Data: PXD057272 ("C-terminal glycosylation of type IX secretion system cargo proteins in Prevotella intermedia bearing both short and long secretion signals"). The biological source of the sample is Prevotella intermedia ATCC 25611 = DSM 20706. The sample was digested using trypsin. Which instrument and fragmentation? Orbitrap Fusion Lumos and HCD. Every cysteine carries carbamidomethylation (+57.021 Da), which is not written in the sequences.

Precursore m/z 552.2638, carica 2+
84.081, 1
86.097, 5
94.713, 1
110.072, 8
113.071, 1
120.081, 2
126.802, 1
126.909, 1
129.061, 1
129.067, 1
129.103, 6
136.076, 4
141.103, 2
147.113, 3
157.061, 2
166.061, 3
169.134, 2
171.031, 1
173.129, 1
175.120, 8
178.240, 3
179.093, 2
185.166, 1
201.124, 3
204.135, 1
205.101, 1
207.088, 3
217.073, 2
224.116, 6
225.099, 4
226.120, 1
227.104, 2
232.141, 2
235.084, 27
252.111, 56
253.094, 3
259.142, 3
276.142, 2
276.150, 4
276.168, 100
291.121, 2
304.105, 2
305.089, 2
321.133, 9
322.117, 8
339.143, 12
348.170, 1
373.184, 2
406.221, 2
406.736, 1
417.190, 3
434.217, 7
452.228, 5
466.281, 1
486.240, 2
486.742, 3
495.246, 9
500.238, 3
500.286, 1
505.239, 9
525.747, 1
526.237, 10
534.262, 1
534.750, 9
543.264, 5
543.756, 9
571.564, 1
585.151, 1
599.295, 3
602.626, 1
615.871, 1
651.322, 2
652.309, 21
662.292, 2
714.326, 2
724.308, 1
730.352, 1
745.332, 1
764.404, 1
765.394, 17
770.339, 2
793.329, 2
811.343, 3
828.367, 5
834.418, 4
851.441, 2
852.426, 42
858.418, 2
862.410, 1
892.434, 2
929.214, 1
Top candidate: NHSIFGGN[Deamidated]TR - high, 99%
PTMs: deamidation on N8
Elemental formula: C46H70N16O16
Theoretical neutral mass: 1102.5156 Da
Precursor neutral mass: 1102.513 Da
Residues the ladder does not order: G6-N8
Peak labels:
86.097 imm(L/I)
110.072 imm(H)
120.081 imm(F)
173.129 int(SI-CO)
175.120 y1
201.124 int(SI)
207.088 int(HS-H2O)
224.116 a2
225.099 int(HS)
235.084 b2-NH3
252.111 b2
259.142 y2-NH3
276.168 y2
321.133 b3-H2O
322.117 b3-NH3
339.143 b3
348.170 b7-H2O++
373.184 y3-H2O
434.217 b4-H2O
452.228 b4
486.240 y9-H2O++
486.742 y9-H2O++ 13C
495.246 y9++
505.239 y5
543.264 parent-H2O++
543.756 parent-NH3++
599.295 b5
652.309 y6
765.394 y7
811.343 b8-NH3
828.367 b8
834.418 y8-H2O
852.426 y8